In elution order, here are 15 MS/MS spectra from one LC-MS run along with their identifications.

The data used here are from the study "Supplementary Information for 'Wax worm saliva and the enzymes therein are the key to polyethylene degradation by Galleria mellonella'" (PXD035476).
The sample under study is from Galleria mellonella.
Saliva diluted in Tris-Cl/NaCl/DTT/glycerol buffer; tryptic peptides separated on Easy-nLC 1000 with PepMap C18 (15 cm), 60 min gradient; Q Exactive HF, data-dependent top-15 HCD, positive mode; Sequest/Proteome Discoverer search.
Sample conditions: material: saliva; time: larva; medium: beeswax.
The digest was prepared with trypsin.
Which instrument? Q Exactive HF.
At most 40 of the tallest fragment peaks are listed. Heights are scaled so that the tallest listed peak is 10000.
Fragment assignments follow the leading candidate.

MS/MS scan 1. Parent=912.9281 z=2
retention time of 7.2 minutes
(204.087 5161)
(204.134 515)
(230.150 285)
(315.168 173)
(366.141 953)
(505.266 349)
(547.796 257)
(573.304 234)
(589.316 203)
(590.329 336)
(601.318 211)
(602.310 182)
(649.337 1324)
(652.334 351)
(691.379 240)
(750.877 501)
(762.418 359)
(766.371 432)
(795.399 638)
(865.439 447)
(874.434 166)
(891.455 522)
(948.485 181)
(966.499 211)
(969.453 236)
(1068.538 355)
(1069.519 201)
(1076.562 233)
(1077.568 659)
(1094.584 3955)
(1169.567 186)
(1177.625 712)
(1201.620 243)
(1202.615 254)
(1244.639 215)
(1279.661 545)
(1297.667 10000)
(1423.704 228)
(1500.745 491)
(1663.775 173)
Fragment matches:
204.134,y2 +GK
505.266,y5 +TAE
652.334,y6 +F
766.371,y7 +N
865.439,y8 +V
230.150,b2 +TK
590.329,b5 +VNF
691.379,b6 +T
762.418,b7 +A
891.455,b8 +E
948.485,b9 +G
315.168,y3-H2O
573.304,b5-NH3
874.434,b8-NH3
204.087,oxonium HexNAc
366.141,oxonium HexHexNAc
547.796,Y0^2
649.337,Y1^2
750.877,Y2^2
1094.584,Y0
1297.667,Y1
1500.745,Y2
Matches:
1. TKVN[Glycan:HexNAc2Hex2]FTAEGK | high, 90%

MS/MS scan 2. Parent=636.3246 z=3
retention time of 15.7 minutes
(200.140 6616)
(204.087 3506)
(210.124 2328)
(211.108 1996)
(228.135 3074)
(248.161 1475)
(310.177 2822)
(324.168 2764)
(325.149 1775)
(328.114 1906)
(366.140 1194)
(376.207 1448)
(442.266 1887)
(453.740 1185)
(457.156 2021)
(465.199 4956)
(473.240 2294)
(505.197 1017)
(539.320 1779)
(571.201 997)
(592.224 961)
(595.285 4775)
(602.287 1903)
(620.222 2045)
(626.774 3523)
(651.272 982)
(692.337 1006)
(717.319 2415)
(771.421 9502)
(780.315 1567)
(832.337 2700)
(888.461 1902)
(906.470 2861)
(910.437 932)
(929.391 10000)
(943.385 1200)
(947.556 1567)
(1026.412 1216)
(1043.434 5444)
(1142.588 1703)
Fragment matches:
248.161,y2 +TK
442.266,y4 +PP
539.320,y5 +P
947.556,y9
595.285,b5
692.337,b6 +P
906.470,b8 +IT
453.740,b8^2
310.177,y6-NH3^2
888.461,b8-H2O
204.087,oxonium HexNAc
366.140,oxonium HexHexNAc
771.421,Y0^2
Matches:
1. RPPEDPITPPPPTK + O-linked sugar of composition HexNAc1Hex1 (+365.132 Da) (site open) | high, 90%

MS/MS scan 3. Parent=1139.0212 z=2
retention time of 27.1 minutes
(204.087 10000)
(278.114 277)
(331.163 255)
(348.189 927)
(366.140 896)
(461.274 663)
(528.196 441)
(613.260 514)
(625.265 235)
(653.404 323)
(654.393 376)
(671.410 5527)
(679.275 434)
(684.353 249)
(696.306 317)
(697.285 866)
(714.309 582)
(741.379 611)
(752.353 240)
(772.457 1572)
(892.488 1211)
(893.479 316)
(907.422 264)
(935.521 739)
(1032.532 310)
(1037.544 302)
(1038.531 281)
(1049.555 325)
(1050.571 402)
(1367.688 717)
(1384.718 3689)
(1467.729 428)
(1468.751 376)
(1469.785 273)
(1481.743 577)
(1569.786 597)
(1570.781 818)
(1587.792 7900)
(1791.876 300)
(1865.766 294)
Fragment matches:
348.189,y3 +NSK
461.274,y4 +I
671.410,y6 +PI
772.457,y7 +T
935.521,y8 +Y
1049.555,y9 +N
613.260,b5
714.309,b6 +T
1037.544,b9 +PII
331.163,y3-NH3
653.404,y6-H2O
654.393,y6-NH3
1032.532,y9-NH3
696.306,b6-H2O
697.285,b6-NH3
907.422,b8-NH3
204.087,oxonium HexNAc
366.140,oxonium HexHexNAc
528.196,oxonium Hex2HexNAc
1384.718,Y0
1587.792,Y1
278.114,YN internal
Matches:
1. ATYN[Glycan:HexNAc2Hex3]YTPIINSK | high, 90%

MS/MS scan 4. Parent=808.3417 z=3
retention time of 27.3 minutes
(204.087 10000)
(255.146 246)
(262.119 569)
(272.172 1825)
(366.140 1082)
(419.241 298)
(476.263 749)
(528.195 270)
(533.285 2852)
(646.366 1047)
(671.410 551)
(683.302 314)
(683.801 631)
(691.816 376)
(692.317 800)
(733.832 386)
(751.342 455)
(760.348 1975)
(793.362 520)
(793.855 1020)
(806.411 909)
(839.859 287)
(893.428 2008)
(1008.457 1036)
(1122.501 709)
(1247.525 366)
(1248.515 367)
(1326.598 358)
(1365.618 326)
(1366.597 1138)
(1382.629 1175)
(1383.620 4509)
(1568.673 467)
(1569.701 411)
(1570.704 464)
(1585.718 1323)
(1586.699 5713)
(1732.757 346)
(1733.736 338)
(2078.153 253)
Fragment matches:
272.172,y2 +PR
419.241,y3 +F
476.263,y4 +G
533.285,y5 +G
646.366,y6 +L
893.428,y8 +SC[Carbamidomethyl]
262.119,b2 +FN
255.146,y2-NH3
204.087,oxonium HexNAc
366.140,oxonium HexHexNAc
528.195,oxonium Hex2HexNAc
691.816,Y0^2
793.362,Y1^2
1382.629,Y0
1585.718,Y1
Matches:
1. FNNNSC[Carbamidomethyl]LGGFPR carrying about 1038 Da of N-glycan of unsettled composition, taking the precursor as the M+2 isotope peak | high, 90%

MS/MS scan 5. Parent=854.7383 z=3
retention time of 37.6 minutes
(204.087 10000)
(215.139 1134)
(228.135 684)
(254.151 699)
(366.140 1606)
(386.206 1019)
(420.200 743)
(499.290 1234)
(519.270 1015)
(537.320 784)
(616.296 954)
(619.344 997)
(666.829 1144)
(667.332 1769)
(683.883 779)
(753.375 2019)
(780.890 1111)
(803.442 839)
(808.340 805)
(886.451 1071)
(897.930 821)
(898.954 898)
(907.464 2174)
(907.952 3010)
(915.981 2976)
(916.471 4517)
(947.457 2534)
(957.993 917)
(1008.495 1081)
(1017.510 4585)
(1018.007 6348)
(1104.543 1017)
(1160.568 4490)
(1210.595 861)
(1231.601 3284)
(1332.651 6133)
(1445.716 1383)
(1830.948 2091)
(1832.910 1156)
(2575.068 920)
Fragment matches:
420.200,y3 +NMR
519.270,y4 +V
753.375,y6 +SF
947.457,y8 +GH
1160.568,y11 +GGV
1231.601,y12 +A
616.296,y12^2
1332.651,y13 +T
666.829,y13^2
1445.716,y14 +I
386.206,b4
499.290,b5 +I
254.151,b3-H2O
204.087,oxonium HexNAc
366.140,oxonium HexHexNAc
915.981,Y0^2
1017.510,Y1^2
1830.948,Y0
215.139,IT internal
228.135,IN internal
667.332,y13^2 iso1
1018.007,Y1^2 iso1
Matches:
1. ASIN[Glycan:HexNAc2Hex2]ITAGGVGHSFVNMR at M+1 | high, 90%

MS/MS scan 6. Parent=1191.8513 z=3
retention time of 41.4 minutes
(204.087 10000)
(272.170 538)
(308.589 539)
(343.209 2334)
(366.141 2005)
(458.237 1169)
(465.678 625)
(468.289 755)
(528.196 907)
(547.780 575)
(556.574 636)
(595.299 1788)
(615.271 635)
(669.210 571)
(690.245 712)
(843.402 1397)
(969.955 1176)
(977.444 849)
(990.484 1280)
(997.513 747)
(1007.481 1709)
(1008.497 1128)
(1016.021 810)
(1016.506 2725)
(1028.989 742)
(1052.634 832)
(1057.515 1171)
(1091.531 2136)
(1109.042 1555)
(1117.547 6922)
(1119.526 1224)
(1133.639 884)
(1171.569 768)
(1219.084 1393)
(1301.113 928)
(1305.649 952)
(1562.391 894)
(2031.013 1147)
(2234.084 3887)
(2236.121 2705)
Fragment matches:
272.170,y2 +PR
343.209,y3 +A
458.237,y4 +D
595.299,y5 +H
843.402,y7 +TF
990.484,y8 +F
1091.531,y9 +T
1171.569,b11-NH3
204.087,oxonium HexNAc
366.141,oxonium HexHexNAc
528.196,oxonium Hex2HexNAc
1117.547,Y1^2
1219.084,Y2^2
2031.013,Y0
2234.084,Y1
Matches:
1. IEDAANLN[Glycan:HexNAc2Hex7]VTFTFHDAPR at M+2 | high, 90%

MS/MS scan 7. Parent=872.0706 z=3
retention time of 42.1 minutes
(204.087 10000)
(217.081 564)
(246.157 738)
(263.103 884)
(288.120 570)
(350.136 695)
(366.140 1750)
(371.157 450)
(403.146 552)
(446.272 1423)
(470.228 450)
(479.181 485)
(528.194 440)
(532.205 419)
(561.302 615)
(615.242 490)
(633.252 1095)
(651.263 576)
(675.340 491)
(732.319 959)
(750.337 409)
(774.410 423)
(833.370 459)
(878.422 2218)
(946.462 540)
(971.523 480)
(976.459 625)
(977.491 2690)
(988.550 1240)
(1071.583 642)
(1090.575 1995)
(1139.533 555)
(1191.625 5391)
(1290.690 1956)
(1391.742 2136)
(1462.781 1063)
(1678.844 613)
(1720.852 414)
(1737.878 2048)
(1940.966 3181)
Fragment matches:
246.157,y2 +AR
446.272,y4 +TV
561.302,y5 +D
675.340,y6 +N
774.410,y7 +V
988.550,y9 +TL
263.103,b2 +FD
350.136,b3 +S
479.181,b4 +E
651.263,b6 +AT
750.337,b7 +V
971.523,y9-NH3
532.205,b5-H2O
633.252,b6-H2O
732.319,b7-H2O
833.370,b8-H2O
946.462,b9-H2O
204.087,oxonium HexNAc
366.140,oxonium HexHexNAc
528.194,oxonium Hex2HexNAc
1737.878,Y0
1940.966,Y1
217.081,SE internal
288.120,SEA internal
403.146,DSEA internal
Matches:
1. FDSEATVTLVNDTVAR plus an N-glycan near 876 Da; its composition is open | high, 90%

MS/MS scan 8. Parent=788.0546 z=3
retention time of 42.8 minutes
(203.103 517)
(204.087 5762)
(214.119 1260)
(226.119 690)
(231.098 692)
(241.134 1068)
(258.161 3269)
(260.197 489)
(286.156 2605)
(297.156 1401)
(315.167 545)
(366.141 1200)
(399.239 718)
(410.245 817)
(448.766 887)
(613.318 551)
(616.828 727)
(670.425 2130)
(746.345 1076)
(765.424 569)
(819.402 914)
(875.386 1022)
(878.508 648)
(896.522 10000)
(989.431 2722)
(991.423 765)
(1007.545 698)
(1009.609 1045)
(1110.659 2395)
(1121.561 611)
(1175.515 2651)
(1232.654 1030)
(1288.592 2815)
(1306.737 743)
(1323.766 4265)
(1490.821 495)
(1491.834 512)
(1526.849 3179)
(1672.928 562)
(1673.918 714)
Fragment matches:
670.425,y6
896.522,y8 +PE
448.766,y8^2
1009.609,y9 +I
1110.659,y10 +T
214.119,b2 +NV
315.167,b3 +T
878.508,y8-H2O
297.156,b3-H2O
410.245,b4-H2O
204.087,oxonium HexNAc
366.141,oxonium HexHexNAc
1323.766,Y0
1526.849,Y1
Matches:
1. NVTIPEPTAILR with an N-glycan of about 1038 Da, composition not settled | high, 90%

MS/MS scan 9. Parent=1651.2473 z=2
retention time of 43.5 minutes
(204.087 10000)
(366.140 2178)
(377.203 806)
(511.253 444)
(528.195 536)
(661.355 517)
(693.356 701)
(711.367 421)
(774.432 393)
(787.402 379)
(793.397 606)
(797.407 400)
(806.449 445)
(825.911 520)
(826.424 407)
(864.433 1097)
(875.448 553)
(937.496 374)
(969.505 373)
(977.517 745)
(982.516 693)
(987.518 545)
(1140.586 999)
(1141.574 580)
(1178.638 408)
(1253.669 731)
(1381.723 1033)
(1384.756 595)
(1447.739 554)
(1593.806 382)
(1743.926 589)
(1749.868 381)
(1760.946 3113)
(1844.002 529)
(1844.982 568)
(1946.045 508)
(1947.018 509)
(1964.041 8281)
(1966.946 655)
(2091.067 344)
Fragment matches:
377.203,y3 +TEK
661.355,y6 +ANV
774.432,y7 +I
937.496,y8 +Y
1178.638,y11 +GAL
1447.739,y14 +GPD
711.367,b8
987.518,b10 +LY
1384.756,b14
693.356,b8-H2O
806.449,b9-H2O
969.505,b10-H2O
204.087,oxonium HexNAc
366.140,oxonium HexHexNAc
528.195,oxonium Hex2HexNAc
982.516,Y1^2
1760.946,Y0
1964.041,Y1
Matches:
1. ITVGPDGALYIAN[Glycan:HexNAc2Hex7]VTEK | high, 90%

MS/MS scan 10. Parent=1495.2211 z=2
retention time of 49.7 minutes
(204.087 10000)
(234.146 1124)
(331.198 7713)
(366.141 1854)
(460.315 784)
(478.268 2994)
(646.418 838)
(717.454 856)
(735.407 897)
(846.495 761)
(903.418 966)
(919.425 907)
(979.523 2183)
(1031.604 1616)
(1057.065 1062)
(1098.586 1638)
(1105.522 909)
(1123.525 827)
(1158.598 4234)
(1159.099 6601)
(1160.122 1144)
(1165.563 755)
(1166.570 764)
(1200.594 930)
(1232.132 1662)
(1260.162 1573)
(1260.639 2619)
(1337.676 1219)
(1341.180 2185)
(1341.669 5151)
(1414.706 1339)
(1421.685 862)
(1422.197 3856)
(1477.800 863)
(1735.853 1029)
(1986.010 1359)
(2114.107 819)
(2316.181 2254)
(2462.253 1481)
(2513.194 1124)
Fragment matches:
234.146,y2 +SK
331.198,y3 +P
478.268,y4 +F
735.407,y7 +GSL
979.523,y9 +PF
204.087,oxonium HexNAc
366.141,oxonium HexHexNAc
1057.065,Y0^2
1158.598,Y1^2
1341.180,Y3^2
1422.197,Y4^2
2316.181,Y1
2462.253,Y1+Fuc
1159.099,Y1^2 iso1
Matches:
1. RQN[Glycan:HexNAc2Hex2Fuc1]ITVTGYTPFGSLFPSK | high, 90%

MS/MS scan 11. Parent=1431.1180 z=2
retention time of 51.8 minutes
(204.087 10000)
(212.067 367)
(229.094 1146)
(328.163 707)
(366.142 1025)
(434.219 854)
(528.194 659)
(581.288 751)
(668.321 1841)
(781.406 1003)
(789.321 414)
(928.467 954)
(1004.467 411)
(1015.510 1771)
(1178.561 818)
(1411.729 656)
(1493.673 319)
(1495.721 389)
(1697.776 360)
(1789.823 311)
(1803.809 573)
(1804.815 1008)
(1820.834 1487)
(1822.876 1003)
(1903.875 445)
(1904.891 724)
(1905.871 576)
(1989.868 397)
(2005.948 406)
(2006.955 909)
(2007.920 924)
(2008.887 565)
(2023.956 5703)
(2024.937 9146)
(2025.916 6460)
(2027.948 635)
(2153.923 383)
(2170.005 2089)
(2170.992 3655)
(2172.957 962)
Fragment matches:
434.219,y3 +MQR
581.288,y4 +F
668.321,y5 +S
781.406,y6 +L
928.467,y7 +F
1015.510,y8 +S
1178.561,y9 +Y
229.094,b2 +NN
328.163,b3 +V
212.067,b2-NH3
789.321,b7-NH3
204.087,oxonium HexNAc
366.142,oxonium HexHexNAc
528.194,oxonium Hex2HexNAc
1820.834,Y0
2170.005,Y1+Fuc
2170.992,Y1+Fuc iso1
Matches:
1. NNVNSN[Glycan:HexNAc2Hex3Fuc1]YSFLSFMQR at M+2 | high, 90%

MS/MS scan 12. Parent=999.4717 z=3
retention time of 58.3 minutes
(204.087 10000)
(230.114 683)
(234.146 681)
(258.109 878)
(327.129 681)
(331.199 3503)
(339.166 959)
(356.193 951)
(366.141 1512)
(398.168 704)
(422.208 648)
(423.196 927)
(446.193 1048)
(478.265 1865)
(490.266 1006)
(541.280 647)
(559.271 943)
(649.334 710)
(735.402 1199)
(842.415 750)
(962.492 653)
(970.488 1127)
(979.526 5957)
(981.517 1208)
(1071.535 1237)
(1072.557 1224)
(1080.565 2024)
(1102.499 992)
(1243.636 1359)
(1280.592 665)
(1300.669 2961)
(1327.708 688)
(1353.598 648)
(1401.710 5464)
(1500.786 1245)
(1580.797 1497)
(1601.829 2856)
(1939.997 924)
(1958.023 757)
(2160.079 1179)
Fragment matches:
234.146,y2 +SK
331.199,y3 +P
478.265,y4 +F
735.402,y7 +GSL
979.526,y9 +PF
490.266,y9^2
1080.565,y10 +T
1243.636,y11 +Y
1300.669,y12 +G
1401.710,y13 +T
1500.786,y14 +V
1601.829,y15 +T
356.193,b3 +QNI
962.492,y9-NH3
339.166,b3-NH3
204.087,oxonium HexNAc
366.141,oxonium HexHexNAc
842.415,Y3^3
2160.079,Y1
649.334,PFGSLF internal
Matches:
1. QNITVTGYTPFGSLFPSK with an N-glycan of about 1038 Da, composition not settled, taking the precursor as the M+1 isotope peak | high, 90%

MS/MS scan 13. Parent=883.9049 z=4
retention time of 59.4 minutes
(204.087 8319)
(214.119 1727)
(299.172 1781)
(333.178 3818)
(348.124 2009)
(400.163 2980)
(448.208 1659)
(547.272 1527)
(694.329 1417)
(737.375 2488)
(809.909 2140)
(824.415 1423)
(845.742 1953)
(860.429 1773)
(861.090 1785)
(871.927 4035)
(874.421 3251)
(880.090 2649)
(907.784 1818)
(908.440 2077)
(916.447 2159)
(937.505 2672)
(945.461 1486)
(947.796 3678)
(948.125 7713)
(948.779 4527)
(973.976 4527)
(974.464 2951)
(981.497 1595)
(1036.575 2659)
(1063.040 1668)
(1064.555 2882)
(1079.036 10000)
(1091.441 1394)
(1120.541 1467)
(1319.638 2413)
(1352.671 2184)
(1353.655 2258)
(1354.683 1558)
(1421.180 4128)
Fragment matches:
333.178,y3 +GEK
448.208,y4 +D
547.272,y5 +V
694.329,y6 +F
1064.555,y10
809.909,y14^2
874.421,y15^2 +E
981.497,y17^2 +TL
1063.040,y18^2 +Y
400.163,b3 +DFH
204.087,oxonium HexNAc
880.090,Y0^3
947.796,Y1^3
1319.638,Y0^2
1421.180,Y1^2
948.125,Y1^3 iso1
Matches:
1. DFHN[Glycan:HexNAc2Hex3]YTLEWRPDGISLFVDGEK at M+2 | high, 90%

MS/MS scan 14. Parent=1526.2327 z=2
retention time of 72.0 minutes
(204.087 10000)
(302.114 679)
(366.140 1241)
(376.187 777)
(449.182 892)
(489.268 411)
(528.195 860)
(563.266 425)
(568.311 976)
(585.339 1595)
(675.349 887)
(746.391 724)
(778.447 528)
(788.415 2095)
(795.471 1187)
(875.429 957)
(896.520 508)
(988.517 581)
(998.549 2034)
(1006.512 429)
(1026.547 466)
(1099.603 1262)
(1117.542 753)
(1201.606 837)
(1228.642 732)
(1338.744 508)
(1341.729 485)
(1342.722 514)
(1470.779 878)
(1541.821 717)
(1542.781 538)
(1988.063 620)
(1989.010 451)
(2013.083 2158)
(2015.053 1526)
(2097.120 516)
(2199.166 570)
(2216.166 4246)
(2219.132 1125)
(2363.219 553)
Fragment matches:
585.339,y5
795.471,y7 +PL
896.520,y8 +T
1338.744,y12
302.114,b2 +WD
449.182,b3 +F
675.349,b5 +LL
746.391,b6 +A
875.429,b7 +E
988.517,b8 +L
1117.542,b9 +E
568.311,y5-NH3
778.447,y7-NH3
204.087,oxonium HexNAc
366.140,oxonium HexHexNAc
528.195,oxonium Hex2HexNAc
2013.083,Y0
2216.166,Y1
376.187,DFL internal
489.268,DFLL internal
Matches:
1. WDFLLAELETPLPLNNK carrying about 1038 Da of N-glycan of unsettled composition | high, 90%

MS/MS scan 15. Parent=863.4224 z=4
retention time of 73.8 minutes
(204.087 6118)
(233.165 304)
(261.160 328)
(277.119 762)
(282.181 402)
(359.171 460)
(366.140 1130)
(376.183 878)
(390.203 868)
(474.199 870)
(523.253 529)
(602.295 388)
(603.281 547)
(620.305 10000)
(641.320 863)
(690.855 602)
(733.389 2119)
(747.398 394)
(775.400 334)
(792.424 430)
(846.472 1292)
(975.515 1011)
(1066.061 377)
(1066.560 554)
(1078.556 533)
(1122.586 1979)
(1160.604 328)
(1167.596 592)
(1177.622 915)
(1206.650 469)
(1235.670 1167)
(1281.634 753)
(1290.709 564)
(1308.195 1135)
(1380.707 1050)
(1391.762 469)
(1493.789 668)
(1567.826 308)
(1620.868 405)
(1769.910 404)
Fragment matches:
376.183,y3 +NDK
523.253,y4 +F
620.305,y5 +P
733.389,y6 +L
846.472,y7 +L
975.515,y8 +E
1122.586,y9 +F
1235.670,y10 +I
1391.762,y12 +GV
1620.868,y14 +TQ
1066.061,y19^2
282.181,b3 +API
792.424,b8
1078.556,b11 +TQG
1177.622,b12 +V
1290.709,b13 +I
602.295,y5-H2O
603.281,y5-NH3
775.400,b8-NH3
1160.604,b12-NH3
204.087,oxonium HexNAc
366.140,oxonium HexHexNAc
1206.650,Y0^2
1308.195,Y1^2
233.165,IF-CO internal
261.160,IF internal
277.119,FE internal
359.171,PFN internal
390.203,IFE internal
474.199,PFND internal
1066.560,y19^2 iso1
Matches:
1. APIPEGNITQGVIFELLPFNDK plus an N-glycan near 1038 Da; its composition is open | high, 90%